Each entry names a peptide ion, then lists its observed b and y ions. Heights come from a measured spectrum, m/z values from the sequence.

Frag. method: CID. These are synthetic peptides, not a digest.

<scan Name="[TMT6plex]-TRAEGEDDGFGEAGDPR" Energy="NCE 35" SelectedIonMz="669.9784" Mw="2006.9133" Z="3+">
<mzs>272.172 494.749 552.262 654.307 747.339 868.882 1103.517</mzs>
<intensities>1.000 0.118 0.235 0.588 0.059 0.118 0.059</intensities>
<ann>"y2" "b7++" "b8++" "b10++" "b12++" "b15++" "b8"</ann>
</scan>

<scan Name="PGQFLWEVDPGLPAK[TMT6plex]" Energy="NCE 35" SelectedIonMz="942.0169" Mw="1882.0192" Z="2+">
<mzs>283.140 376.276 430.208 447.313 543.293 544.366 657.450 714.471 729.372 811.524 858.414 926.551 957.483 1025.619 1072.510 1154.662 1226.584 1339.668 1340.741 1453.825 1507.758</mzs>
<intensities>0.020 0.070 0.030 0.020 0.070 0.360 0.040 0.050 0.080 1.000 0.110 0.150 0.120 0.140 0.520 0.150 0.020 0.170 0.250 0.030 0.010</intensities>
<ann>"b3" "y1" "b4" "y2" "b5" "y3" "y4" "y5" "b6" "y6" "b7" "y7" "b8" "y8" "b9" "y9" "b11" "b12" "y10" "y11" "b14"</ann>
</scan>

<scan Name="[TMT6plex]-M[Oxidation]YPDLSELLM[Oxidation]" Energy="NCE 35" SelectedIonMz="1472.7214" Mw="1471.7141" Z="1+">
<mzs>540.269 637.322 752.349 865.433 933.460 952.465 1081.507 1096.523 1194.591 1307.675</mzs>
<intensities>0.040 0.010 0.270 0.120 0.100 0.090 0.270 0.100 0.510 1.000</intensities>
<ann>"b2" "b3" "b4" "b5" "y8" "b6" "b7" "y9" "b8" "b9"</ann>
</scan>

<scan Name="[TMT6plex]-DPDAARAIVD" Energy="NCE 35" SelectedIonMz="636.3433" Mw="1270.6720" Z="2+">
<mzs>233.113 345.197 346.197 428.230 442.250 463.748 520.290 557.277 569.825 573.336 628.314 644.373 699.351 715.410 830.437 927.489 1039.573</mzs>
<intensities>0.010 0.720 0.100 0.170 0.010 0.120 0.580 0.820 1.000 0.020 0.050 0.010 0.040 0.790 0.010 0.930 0.020</intensities>
<ann>"y2" "b1" "y3" "b6++" "b2" "b7++" "b8++" "b3" "b9++" "y5" "b4" "y6" "b5" "y7" "y8" "y9" "b8"</ann>
</scan>

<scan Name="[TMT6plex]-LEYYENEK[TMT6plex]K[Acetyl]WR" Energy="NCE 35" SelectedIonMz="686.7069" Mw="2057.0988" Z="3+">
<mzs>343.254 361.198 444.784 472.297 509.306 531.304 566.327 630.849 635.360 712.380 764.408 793.912 798.424 849.461 858.433 888.562 927.466 942.501 1017.604 1041.509 1131.647 1170.552 1260.690 1586.816</mzs>
<intensities>0.150 0.060 0.420 0.330 0.060 0.090 0.870 0.120 0.250 0.110 0.420 0.680 0.140 1.000 0.680 0.050 0.390 0.790 0.020 0.090 0.050 0.140 0.040 0.010</intensities>
<ann>"b1" "y2" "y4++" "b2" "y5++" "y3" "y6++" "y7++" "b3" "y8++" "b8++" "y9++" "b4" "b9++" "y10++" "y4" "b5" "b10++" "y5" "b6" "y6" "b7" "y7" "y9"</ann>
</scan>

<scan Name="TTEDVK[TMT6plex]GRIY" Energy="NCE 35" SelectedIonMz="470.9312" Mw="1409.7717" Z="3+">
<mzs>182.081 203.103 295.165 433.276 447.172 452.253 482.811 508.288 540.324 546.241 558.814 604.845 615.356 655.369</mzs>
<intensities>0.063 0.127 0.016 0.286 0.032 0.127 0.111 0.111 0.254 0.048 0.095 1.000 0.238 0.095</intensities>
<ann>"y1" "b2" "y2" "y5++" "b4" "b6++" "y6++" "y4" "y7++" "b5" "b8++" "y8++" "b9++" "y9++"</ann>
</scan>